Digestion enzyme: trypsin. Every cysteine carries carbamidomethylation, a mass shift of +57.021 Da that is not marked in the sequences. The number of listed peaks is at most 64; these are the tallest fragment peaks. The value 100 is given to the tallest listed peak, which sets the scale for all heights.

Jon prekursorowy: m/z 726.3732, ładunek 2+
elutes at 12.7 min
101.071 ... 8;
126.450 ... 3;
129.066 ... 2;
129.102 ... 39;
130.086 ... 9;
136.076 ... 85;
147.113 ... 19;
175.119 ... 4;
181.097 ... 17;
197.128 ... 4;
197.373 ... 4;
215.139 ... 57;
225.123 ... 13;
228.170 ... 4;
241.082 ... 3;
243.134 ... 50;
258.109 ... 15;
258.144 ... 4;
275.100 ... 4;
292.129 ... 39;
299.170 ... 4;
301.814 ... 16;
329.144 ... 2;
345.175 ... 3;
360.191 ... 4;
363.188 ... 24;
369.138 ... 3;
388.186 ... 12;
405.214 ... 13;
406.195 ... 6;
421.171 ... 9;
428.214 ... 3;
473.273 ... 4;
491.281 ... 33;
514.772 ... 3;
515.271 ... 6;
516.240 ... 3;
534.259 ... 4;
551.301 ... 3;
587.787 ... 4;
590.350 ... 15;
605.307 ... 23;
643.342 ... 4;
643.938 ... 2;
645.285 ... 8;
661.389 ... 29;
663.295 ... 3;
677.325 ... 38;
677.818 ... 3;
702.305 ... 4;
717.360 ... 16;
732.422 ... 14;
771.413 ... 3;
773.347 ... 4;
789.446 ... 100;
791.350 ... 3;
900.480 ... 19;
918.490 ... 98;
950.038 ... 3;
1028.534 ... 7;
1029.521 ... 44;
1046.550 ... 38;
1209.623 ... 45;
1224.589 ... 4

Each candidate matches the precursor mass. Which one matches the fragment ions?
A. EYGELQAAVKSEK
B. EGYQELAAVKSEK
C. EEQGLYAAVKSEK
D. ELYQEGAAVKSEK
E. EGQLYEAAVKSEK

D
Matched fragment ions of the b and y series: 7 for A, 7 for B, 7 for C, 16 for D and 8 for E.

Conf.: secure
Ion assignments: 101.071 (immonium Q); 129.066 (int(GA)); 129.102 (y(1)-H2O); 130.086 (y(1)-NH3); 136.076 (immonium Y); 147.113 (y(1)); 215.139 (a(2)); 225.123 (b(2)-H2O); 228.170 (int(VK)); 243.134 (b(2)); 258.109 (int(QE)); 258.144 (y(2)-H2O); 292.129 (int(YQ)); 299.170 (int(GAAV)); 329.144 (int(EGAA)); 345.175 (y(3)-H2O); 363.188 (y(3)); 388.186 (b(3)-H2O); 405.214 (int(LYQ)); 406.195 (b(3)); 421.171 (int(YQE)); 473.273 (y(4)-H2O); 491.281 (y(4)); 514.772 (y(10)-H2O++); 515.271 (y(10)-NH3++); 516.240 (b(4)-H2O); 534.259 (b(4)); 590.350 (y(5)); 605.307 (y(11)++); 645.285 (b(5)-H2O); 661.389 (y(6)); 663.295 (b(5)); 702.305 (b(6)-H2O); 717.360 (precursor-H2O++); 732.422 (y(7)); 773.347 (b(7)-H2O); 789.446 (y(8)); 791.350 (b(7)); 900.480 (y(9)-H2O); 918.490 (y(9)); 1028.534 (y(10)-H2O); 1029.521 (y(10)-NH3); 1046.550 (y(10)); 1209.623 (y(11))